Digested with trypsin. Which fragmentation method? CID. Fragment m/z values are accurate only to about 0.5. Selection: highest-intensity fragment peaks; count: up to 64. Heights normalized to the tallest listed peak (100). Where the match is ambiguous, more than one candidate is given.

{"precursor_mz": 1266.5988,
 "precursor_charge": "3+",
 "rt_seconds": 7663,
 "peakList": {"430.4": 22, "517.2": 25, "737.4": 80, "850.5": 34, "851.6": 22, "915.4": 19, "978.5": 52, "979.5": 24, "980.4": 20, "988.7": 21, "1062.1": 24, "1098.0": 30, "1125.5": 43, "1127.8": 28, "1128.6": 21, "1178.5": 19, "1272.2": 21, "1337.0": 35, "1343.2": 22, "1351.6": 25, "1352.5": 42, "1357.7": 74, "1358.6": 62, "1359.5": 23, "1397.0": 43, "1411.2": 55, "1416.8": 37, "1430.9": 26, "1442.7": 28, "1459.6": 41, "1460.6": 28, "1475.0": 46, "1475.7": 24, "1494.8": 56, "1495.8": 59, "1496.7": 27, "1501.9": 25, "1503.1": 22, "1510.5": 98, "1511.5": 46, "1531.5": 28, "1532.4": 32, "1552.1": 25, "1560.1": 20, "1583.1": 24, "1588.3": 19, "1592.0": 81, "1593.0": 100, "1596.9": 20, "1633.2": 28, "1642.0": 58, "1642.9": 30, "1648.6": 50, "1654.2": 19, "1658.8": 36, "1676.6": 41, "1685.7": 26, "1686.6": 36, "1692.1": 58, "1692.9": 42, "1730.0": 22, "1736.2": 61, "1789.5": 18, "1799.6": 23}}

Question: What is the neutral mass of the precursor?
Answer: In daltons, 3796.775, from (m/z − 1.00728) × 3.

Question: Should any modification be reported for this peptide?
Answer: Nope.

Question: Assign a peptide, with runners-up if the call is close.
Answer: {"TNLSSLYTSEKAFYAEYTAYHTMFGAIGYSPEGK": "99%"}

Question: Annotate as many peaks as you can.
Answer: 430.4 -> y4; 517.2 -> y5; 737.4 -> y7; 850.5 -> y8; 851.6 -> y8 iso1; 915.4 -> y17^2+; 978.5 -> y10; 979.5 -> y10 iso1; 1125.5 -> y11; 1178.5 -> y21^2+; 1337.0 -> b23^2+; 1351.6 -> y24^2+; 1357.7 -> y13; 1358.6 -> y13 iso1; 1442.7 -> b13; 1459.6 -> y26^2+; 1475.0 -> b26^2+; 1494.8 -> y14; 1495.8 -> y14 iso1; 1510.5 -> y27^2+; 1531.5 -> b27^2+; 1560.1 -> b28^2+; 1592.0 -> y28^2+; 1648.6 -> y29^2+; 1658.8 -> b15-18; 1692.1 -> y30^2+

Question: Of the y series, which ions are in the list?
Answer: y4, y5, y7, y8, y10, y11, y13, y14, y17, y21, y24, y26, y27, y28, y29 and y30.

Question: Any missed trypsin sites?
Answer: 1, located after K11.

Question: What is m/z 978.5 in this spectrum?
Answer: m/z 978.5 is assigned as y10, that is, the last 10 residues (GAIGYSPEGK), charge 1+.

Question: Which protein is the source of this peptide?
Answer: Type IV fimbrial subunit (pilA, D3K481, Bdellovibrio bacteriovorus), residues 49 to 82.